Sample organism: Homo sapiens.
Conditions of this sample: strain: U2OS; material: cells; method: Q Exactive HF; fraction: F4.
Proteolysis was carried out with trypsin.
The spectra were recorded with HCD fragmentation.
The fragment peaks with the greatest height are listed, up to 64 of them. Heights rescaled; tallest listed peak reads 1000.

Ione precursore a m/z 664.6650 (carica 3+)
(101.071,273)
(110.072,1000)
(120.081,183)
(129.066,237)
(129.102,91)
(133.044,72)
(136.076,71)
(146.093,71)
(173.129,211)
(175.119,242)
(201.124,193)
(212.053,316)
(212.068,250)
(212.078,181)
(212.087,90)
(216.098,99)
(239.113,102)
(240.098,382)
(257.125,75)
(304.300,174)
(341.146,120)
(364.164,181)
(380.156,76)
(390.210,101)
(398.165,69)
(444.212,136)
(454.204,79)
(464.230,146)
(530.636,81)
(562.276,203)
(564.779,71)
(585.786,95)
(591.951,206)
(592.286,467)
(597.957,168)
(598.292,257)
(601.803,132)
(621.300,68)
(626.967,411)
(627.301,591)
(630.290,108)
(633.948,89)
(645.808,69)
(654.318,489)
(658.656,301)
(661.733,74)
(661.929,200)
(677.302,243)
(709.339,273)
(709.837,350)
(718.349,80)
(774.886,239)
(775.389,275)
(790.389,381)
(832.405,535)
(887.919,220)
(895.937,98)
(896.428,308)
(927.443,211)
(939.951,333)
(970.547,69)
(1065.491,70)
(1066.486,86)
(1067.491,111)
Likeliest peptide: LSQDLQHSGVHLDC(+57.02)GGLR (99%)
Mods: carbamidomethylation on C14
Molecular formula: C82H134N28O28S
Precursor mass error: +4.4 ppm
Share of listed intensity explained: 65%
Protein match: Transcription factor Gibbin (AHDC1, Q5TGY3)
Position in protein: 134-151
Order taken from the database: S8-V10, C14-L17
Assignments: 175.119 y1, 562.276 y5, 677.302 y6, 790.389 y7, 927.443 y8, 464.230 y8++, 585.786 y11++, 654.318 y12++, 718.349 y13++, 774.886 y14++, 832.405 y15++, 896.428 y16++, 597.957 y16+++, 939.951 y17++, 626.967 y17+++, 201.124 b2, 444.212 b4, 601.803 b11++, 645.808 y12-NH3++, 709.339 y13-H2O++, 709.837 y13-NH3++, 887.919 y16-NH3++, 173.129 a2, 658.656 precursor-H2O+++, 216.098 internal SQ, 101.071 immonium Q, 110.072 immonium H, 133.044 immonium C(cam), 598.292 y16+++ M+1, 627.301 y17+++ M+1, 775.389 y14++ M+1